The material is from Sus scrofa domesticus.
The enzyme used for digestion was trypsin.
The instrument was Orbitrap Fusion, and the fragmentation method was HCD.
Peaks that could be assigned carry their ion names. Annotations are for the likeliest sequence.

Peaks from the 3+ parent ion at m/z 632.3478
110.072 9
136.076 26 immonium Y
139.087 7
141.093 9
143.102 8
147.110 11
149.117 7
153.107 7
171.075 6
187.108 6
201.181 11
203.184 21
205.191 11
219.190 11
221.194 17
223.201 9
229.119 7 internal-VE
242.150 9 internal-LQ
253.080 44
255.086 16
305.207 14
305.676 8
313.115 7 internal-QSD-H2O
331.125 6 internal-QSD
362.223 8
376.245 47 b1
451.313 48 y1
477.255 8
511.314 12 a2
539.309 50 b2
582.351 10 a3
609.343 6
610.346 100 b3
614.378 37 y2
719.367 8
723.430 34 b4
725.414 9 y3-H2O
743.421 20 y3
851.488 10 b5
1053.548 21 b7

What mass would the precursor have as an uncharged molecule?
The neutral mass is 1894.022 Da, from (m/z − 1.00728) × 3.

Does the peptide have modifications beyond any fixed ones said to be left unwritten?
Yes, it is modified: an iTRAQ 8-plex tag on the N-terminus and an iTRAQ 8-plex tag on K11.

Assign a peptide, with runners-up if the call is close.
(itraq8)-AYALQSDVEYK(itraq8) - 99%